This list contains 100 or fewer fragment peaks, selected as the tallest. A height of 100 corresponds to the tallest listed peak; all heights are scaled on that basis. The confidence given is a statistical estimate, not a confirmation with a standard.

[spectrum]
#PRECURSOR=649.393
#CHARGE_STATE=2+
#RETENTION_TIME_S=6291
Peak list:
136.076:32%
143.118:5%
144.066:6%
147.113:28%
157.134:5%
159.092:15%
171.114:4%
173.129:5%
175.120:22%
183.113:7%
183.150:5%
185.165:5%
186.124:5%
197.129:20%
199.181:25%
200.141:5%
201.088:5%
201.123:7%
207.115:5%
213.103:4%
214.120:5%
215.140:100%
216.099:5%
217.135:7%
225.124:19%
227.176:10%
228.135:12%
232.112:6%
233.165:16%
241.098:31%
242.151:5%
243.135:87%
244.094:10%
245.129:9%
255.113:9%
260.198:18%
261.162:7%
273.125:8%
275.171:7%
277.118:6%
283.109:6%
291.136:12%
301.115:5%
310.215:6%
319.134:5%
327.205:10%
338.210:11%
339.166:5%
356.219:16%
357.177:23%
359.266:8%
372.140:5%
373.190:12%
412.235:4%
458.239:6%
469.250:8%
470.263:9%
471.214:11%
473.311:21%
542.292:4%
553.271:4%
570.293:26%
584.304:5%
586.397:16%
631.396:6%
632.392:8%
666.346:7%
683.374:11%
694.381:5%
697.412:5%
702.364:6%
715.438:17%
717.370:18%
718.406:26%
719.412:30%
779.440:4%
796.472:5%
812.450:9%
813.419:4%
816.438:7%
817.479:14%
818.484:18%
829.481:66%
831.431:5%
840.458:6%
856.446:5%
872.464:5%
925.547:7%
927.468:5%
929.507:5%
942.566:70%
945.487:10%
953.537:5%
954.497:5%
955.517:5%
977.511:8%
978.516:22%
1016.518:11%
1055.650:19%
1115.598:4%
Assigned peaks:
- 147.113: y(1)
- 186.124: int(NV-CO)
- 199.181: int(LI-CO)
- 200.141: int(LN-CO)
- 214.120: int(NV)
- 215.140: a(2)
- 216.099: int(NE-CO)
- 225.124: b(2)-H2O
- 227.176: int(LI)
- 228.135: int(LN)
- 243.135: b(2)
- 244.094: int(NE)
- 260.198: y(2)
- 327.205: int(INV)
- 338.210: b(3)-H2O
- 339.166: int(LNE-H2O)
- 356.219: b(3)
- 357.177: int(LNE)
- 359.266: y(3)
- 470.263: int(ILNE)
- 473.311: y(4)
- 586.397: y(5)
- 694.381: b(6)-H2O
- 715.438: y(6)
- 812.450: y(7)-NH3
- 829.481: y(7)
- 925.547: y(8)-NH3
- 942.566: y(8)
- 1055.650: y(9)
Candidates:
1. ELILNEINVLK (99%)
Mods: none | Calculated mass: 1296.7653 Da | Share of listed intensity explained: 49% | Protein: non-specific serine/threonine protein kinase (A0A8R2M732) | Position in protein: 263-273 | Species: Bombyx mori

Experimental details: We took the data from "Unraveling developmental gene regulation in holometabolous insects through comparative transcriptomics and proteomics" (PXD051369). The sample was taken from Bombyx mori. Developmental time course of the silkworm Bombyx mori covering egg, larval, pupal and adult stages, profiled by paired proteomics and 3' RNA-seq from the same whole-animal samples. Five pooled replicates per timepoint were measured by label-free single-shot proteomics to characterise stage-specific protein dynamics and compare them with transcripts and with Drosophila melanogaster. Sample conditions: material: whole animal; time: pupa, day 3 post-pupation; stage: pupa. Digestion: trypsin. How were the spectra acquired? On Orbitrap Exploris 480, using HCD.